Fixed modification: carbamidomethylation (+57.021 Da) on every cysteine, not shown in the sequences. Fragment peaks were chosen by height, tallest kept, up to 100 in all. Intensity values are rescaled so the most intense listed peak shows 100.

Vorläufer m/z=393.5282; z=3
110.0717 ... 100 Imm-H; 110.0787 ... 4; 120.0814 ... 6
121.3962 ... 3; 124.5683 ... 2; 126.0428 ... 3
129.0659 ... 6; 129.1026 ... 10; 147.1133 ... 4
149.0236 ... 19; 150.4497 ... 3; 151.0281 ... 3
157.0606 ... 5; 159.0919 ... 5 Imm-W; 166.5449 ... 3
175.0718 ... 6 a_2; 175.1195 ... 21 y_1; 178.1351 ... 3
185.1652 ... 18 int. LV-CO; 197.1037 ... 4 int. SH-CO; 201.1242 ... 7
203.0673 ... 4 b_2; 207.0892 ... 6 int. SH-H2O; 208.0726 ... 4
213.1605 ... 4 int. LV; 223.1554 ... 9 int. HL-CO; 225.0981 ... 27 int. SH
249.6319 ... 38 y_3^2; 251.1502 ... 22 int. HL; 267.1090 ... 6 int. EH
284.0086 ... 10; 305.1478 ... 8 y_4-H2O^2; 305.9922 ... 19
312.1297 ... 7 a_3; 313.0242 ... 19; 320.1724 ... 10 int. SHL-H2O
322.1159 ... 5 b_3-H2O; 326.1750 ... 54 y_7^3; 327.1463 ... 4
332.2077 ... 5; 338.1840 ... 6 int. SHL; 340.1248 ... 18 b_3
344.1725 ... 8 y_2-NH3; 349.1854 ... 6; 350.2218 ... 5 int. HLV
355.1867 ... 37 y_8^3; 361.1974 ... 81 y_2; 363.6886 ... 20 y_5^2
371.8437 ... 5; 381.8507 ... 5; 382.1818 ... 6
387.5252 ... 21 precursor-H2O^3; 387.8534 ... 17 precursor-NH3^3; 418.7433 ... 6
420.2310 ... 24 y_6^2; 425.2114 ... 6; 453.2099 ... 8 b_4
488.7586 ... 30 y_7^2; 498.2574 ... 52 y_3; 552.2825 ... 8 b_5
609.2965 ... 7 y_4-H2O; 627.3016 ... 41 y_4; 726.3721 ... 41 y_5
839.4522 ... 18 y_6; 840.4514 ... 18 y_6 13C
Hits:
1. N(deam)SHLVEHWR	high, 99%
Theoretical neutral mass: 1177.5629 Da
Precursor error: -0.1 ppm
Protein match: Zinc finger protein 610 (ZNF610, Q8N9Z0)
Position in protein: 244-252
Taxon: Homo sapiens
Neutral mass: 1177.563 Da
Residues whose order the peaks leave open: none

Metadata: Sample: Homo sapiens. Cleavage enzyme: trypsin. The fragments were produced by HCD.